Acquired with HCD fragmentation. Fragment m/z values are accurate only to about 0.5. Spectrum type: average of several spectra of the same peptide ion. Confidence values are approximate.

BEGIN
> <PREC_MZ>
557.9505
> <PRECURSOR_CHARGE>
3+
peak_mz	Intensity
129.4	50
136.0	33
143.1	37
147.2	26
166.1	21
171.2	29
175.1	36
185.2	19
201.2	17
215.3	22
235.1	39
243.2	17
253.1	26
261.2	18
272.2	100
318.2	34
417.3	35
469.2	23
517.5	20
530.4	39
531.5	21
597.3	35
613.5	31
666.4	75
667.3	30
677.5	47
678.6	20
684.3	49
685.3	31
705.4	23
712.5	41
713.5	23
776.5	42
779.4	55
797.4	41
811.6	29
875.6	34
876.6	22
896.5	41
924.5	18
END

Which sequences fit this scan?
DHTDQSIVVM(ox)LVGNK
Est. probability: 0.99
Runners-up: none found

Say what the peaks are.
* 666.4 = b6-H2O
* 779.4 = y14²⁺ or b7-H2O
* 684.3 = b6
* 677.5 = y6
* 776.5 = y7
* 797.4 = b7
* 896.5 = b8
* 530.4 = y5
* 235.1 = b4²⁺ or b2-H2O
* 597.3 = b5
* 417.3 = y4
* 875.6 = y8
* 318.2 = y3
* 667.3 = b6-H2O 13C
* 147.2 = y1
* 253.1 = b2
* 469.2 = b4
* 876.6 = y8 13C
* 678.6 = y6 13C
* 261.2 = y2
* 243.2 = y2-H2O